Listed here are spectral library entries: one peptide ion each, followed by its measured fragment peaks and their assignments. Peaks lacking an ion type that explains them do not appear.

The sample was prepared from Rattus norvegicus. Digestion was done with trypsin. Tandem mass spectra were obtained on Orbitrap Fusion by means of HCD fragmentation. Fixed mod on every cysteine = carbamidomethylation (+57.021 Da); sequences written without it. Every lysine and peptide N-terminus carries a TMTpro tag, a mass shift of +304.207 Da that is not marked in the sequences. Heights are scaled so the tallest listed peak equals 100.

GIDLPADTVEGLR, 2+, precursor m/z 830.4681
674.385|100 y6
1070.587|81 y10
590.348|58 b3
345.225|57 y3
175.119|47 y1
703.433|30 b4
957.504|27 y9
284.125|26 int. PAD
305.215|22 whole tag
362.237|20 b1
158.093|13 y1-NH3
447.326|12 a2
475.321|10 b2
986.549|10 b7
385.173|8 int. PADT
328.198|7 y3-NH3
Estimated confidence: high

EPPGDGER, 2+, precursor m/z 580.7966
361.183|100 y3
727.337|72 y7
175.119|49 y1
434.257|47 b1
367.161|19 int. PPGD
710.311|18 y7-NH3
406.262|17 a1
305.215|14 whole tag
158.092|12 y1-NH3
709.327|9 y7-H2O
553.226|7 int. PPGDGE
630.284|6 y6
344.156|6 y3-NH3
270.108|5 int. PGD
533.232|5 y5
613.258|5 y6-NH3
456.173|4 int. PGDGE
327.130|4 int. PGDG
531.310|4 b2
Estimated confidence: high